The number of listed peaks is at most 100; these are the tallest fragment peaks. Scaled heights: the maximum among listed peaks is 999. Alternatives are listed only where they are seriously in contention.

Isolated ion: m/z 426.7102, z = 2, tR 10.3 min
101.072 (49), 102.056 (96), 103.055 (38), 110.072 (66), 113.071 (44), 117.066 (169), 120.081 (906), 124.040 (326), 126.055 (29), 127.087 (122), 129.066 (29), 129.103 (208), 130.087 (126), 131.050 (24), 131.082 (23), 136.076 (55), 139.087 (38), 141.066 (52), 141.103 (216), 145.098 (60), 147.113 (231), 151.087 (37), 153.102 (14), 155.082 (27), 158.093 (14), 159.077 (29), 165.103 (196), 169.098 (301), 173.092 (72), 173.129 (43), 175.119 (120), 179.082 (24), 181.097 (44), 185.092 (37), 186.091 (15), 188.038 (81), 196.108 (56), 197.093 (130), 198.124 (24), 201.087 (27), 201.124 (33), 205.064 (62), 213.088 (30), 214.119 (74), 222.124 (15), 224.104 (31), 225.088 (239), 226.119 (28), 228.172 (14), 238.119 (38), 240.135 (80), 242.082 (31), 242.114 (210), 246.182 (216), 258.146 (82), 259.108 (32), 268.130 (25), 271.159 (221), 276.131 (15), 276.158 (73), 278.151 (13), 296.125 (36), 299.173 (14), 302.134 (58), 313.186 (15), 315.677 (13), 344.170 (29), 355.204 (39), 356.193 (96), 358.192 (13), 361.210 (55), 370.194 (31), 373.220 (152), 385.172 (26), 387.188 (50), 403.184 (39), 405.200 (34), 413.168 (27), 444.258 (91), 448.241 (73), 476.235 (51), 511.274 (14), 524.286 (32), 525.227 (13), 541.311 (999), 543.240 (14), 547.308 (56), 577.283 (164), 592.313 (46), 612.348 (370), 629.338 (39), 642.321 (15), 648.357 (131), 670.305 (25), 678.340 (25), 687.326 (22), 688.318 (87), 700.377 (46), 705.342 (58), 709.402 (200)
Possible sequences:
#1 GM[+15.9949]TVSDVK | fairly high, 90%
Elemental formula: C34H61N9O14S | Theoretical neutral mass: 851.4059 Da | Bond coverage: 6 of 7 | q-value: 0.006 | Protein match: Nitrogen regulatory protein P-II (D9Q98_002472, A0A9D4YZB1) | Protein positions: 103-110 | Taxon: Chlorella vulgaris | Measured neutral mass: 851.406 Da
Peaks accounted for:
147.113  y1
246.182  y2
361.210  y3
448.241  y4
547.308  y5
648.357  y6
205.064  b2
129.103  y1-H2O
130.087  y1-NH3
228.172  y2-H2O
315.677  y6-H2O²⁺
141.066  b2-CH4SO
242.114  b3-CH4SO
543.240  b6-CH4SO

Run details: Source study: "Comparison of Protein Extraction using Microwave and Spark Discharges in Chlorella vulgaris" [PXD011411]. The material is from Chlorella vulgaris. Experimental condition: material: whole cells; treatment: spark discharge; extract: pellet; time: directly processed. Proteins were cut into peptides with trypsin. MS2 spectra: HCD, acquired on Q Exactive.